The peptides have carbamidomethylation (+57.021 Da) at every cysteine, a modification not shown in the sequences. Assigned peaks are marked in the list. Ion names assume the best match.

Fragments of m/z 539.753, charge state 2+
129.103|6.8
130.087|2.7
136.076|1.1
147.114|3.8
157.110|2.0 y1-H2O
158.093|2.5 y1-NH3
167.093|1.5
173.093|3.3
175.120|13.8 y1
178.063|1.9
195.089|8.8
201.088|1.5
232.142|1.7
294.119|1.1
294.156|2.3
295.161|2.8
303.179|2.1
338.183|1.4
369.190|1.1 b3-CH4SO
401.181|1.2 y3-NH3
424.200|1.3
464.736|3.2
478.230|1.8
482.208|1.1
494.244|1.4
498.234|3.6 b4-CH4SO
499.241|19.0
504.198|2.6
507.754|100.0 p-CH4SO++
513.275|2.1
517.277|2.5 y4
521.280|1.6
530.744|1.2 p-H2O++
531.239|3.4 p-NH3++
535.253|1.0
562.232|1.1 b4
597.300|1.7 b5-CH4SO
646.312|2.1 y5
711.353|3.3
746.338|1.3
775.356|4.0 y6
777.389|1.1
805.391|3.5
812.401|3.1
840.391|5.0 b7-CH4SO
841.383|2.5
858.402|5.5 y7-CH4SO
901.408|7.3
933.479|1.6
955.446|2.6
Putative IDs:
#1 RM[Oxidation]EEVNER - 90%
Mods: oxidation on M2 | Chemical formula: C41H71N15O17S | Calculated mass: 1077.4873 Da | Intensity explained: 59% | Precursor neutral mass: 1077.491 Da

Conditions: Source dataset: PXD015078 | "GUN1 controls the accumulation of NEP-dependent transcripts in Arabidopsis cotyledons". The biological material was derived from Arabidopsis thaliana. Experimental condition: strain: Col-0; genotype: wild type; material: seedlings (cotyledons); treatment: none (no lincomycin); time: 6 days after sowing; extract: soluble protein fraction. Proteins were proteolysed with trypsin. Mass spectrometer: Q Exactive.